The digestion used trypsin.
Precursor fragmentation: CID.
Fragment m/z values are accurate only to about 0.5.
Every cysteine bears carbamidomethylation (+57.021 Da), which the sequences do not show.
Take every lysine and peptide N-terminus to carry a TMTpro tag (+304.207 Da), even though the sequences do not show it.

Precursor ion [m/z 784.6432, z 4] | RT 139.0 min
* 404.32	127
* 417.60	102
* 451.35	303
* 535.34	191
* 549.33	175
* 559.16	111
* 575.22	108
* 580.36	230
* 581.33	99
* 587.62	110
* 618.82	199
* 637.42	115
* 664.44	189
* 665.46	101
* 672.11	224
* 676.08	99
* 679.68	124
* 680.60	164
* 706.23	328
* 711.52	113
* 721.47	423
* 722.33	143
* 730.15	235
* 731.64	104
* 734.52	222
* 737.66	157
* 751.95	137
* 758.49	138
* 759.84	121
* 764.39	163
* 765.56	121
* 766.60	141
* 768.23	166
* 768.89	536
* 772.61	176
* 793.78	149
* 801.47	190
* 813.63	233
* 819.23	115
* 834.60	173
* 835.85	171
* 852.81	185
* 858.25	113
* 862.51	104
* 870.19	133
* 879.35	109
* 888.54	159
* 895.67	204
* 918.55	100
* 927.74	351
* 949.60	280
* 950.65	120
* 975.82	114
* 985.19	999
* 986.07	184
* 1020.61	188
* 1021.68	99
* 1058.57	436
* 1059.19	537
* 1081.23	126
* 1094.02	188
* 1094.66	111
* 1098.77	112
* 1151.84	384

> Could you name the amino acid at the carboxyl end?
It is arginine (R).

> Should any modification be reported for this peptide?
Modified: yes (oxidation on M12).

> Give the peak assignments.
mz,ion
404.32,b1
451.35,y3
535.34,b2
637.42,y4
664.44,b3
665.46,b3 13C
676.08,y10^2+
706.23,y16^3+
721.47,b4
722.33,b4 13C
734.52,y5
813.63,y12^2+
834.60,b5
862.51,y6
870.19,y13^2+
927.74,y14^2+
949.60,b6
950.65,b6 13C
985.19,y15^2+
1020.61,b7
1021.68,b7 13C
1058.57,y16^2+
1081.23,b16^2+
1094.02,y17^2+
1151.84,y18^2+

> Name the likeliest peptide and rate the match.
* VMEGLDAFDDLM(+15.99)QHTHIQPWYLR [firm, 99%]

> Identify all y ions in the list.
y3, y4, y5, y6, y10, y12, y13, y14, y15, y16, y17 and y18.